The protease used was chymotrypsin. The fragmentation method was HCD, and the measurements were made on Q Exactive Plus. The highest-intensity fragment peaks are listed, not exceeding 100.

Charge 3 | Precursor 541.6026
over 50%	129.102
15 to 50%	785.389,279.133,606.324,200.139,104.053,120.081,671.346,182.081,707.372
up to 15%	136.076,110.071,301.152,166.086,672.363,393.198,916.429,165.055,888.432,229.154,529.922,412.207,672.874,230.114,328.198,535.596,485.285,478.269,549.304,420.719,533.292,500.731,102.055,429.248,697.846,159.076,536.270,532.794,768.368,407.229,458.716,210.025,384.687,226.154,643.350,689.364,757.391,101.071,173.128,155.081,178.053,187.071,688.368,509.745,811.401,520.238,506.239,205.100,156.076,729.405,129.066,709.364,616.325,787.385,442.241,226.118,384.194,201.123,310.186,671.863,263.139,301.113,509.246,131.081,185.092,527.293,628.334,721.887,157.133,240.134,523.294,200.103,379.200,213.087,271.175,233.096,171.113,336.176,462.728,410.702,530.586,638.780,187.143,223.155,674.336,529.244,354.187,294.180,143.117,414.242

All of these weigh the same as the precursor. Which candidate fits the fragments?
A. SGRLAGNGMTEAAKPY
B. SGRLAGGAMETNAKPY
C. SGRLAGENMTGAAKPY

Best fit: C
Ion matches (b and y): 7 for A, 6 for B and 17 for C.

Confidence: confident, 99%
Annotated peaks:
- 182.081: y1
- 279.133: y2
- 407.229: y3
- 478.269: y4
- 549.304: y5
- 606.324: y6
- 707.372: y7
- 354.187: y7^2+
- 414.242: b4
- 485.285: b5
- 671.346: b7
- 336.176: b7^2+
- 785.389: b8
- 393.198: b8^2+
- 916.429: b9
- 458.716: b9^2+
- 509.246: b10^2+
- 689.364: y7-H2O
- 410.702: y8-H2O^2+
- 263.139: b6-NH3^2+
- 768.368: b8-NH3
- 384.194: b8-H2O^2+
- 384.687: b8-NH3^2+
- 500.731: b10-NH3^2+
- 529.244: b11-NH3^2+
- 643.350: a7
- 757.391: a8
- 888.432: a9
- 535.596: parent-H2O^3+
- 200.103: int GAA
- 230.114: int TGA
- 271.175: int AAK
- 301.113: int GEN
- 301.152: int TGAA
- 328.198: int GAAK
- 102.055: immonium E
- 104.053: immonium M
- 136.076: immonium Y